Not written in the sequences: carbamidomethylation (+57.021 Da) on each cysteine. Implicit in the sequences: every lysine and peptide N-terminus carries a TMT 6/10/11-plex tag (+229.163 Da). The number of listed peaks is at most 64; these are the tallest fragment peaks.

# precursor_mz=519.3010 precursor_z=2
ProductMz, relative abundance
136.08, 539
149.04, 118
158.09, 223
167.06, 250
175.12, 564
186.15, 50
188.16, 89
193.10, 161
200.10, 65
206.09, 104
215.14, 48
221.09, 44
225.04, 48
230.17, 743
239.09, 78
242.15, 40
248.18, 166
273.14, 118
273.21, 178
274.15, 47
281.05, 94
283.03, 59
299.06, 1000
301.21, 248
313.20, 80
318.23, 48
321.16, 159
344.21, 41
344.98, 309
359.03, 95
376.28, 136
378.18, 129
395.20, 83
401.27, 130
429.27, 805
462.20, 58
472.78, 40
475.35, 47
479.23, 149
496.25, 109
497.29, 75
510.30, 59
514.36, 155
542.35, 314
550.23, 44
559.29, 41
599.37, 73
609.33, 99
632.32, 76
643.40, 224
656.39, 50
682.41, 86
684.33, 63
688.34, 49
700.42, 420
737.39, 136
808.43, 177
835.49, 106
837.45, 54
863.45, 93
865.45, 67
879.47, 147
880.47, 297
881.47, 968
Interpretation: AQITGYR - confident
PTMs: only the fixed ones
Molecular formula: C43[13C]4H77N12[15N]O13
Monoisotopic mass: 1036.5868 Da
Mass error: +0.6 ppm
Share of listed intensity explained: 51%
Bonds covered: 6 of 6
Protein match: Fibronectin (FN1, P02751)
Location: 1022-1028
Taxon: Homo sapiens
Neutral mass: 1036.587 Da
What each peak is:
- 136.08: Y immonium
- 158.09: y1-NH3
- 175.12: y1
- 193.10: int(GY-CO)
- 215.14: int(IT)
- 221.09: int(GY)
- 230.17: intact tag
- 242.15: int(QI)
- 273.21: a1
- 301.21: b1
- 321.16: y2-NH3
- 378.18: y3-NH3
- 395.20: y3
- 401.27: a2
- 429.27: b2
- 479.23: y4-NH3
- 496.25: y4
- 510.30: parent-H2O^2+
- 514.36: a3
- 542.35: b3
- 609.33: y5
- 643.40: b4
- 682.41: b5-H2O
- 700.42: b5
- 737.39: y6

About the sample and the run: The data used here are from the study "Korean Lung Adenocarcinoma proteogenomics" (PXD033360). The sample derives from Homo sapiens. The sample: material: lung tissue; clinical group: never-smoker lung adenocarcinoma without EGFR or ALK alteration; extract: tryptic peptides, high-pH reversed-phase fraction, global proteome; fraction: 1. Enzyme used for proteolysis: trypsin. Instrument: Q Exactive; fragmentation: HCD.